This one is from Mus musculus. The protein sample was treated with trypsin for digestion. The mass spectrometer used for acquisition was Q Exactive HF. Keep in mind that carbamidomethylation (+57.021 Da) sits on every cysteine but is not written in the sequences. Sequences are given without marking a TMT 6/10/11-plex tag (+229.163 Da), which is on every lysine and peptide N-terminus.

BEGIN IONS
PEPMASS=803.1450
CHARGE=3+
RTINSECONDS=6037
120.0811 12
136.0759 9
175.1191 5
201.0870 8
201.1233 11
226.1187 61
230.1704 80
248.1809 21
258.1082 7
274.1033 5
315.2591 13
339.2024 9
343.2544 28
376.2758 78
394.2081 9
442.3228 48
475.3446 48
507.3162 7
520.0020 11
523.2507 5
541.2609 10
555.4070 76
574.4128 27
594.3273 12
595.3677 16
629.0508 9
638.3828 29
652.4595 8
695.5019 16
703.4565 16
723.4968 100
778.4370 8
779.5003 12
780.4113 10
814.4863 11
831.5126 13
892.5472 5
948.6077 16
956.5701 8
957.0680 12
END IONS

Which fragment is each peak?
mz,ion
201.0870,int(AE)
201.1233,int(IS)
226.1187,int(PQ)
230.1704,tag ion
258.1082,int(QE)
274.1033,int(SDA)
315.2591,a1+
339.2024,int(PQI)
343.2544,b1+
376.2758,y1+
394.2081,int(PAPQ)
442.3228,b2+
475.3446,y2+
541.2609,int(PQISD)
555.4070,b3+
574.4128,y3+
594.3273,int(PAPQIS)
652.4595,b4+
695.5019,a5+
703.4565,y4+
723.4968,b5+
814.4863,y5-NH3+
831.5126,y5+
948.6077,b7+

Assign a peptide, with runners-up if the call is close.
LVLPAPQISDAELQEVVK (near certain, 99%)

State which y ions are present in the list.
y1, y2, y3, y4 and y5.

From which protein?
Cell division cycle 5-like protein (Cdc5l, Q6A068), residues 295 to 312 (other genes whose proteins hold it: 5).

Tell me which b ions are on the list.
b1, b2, b3, b4, b5 and b7.

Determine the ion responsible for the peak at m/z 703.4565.
m/z 703.4565 is due to y4+, that is, the last 4 residues (EVVK), charge 1+.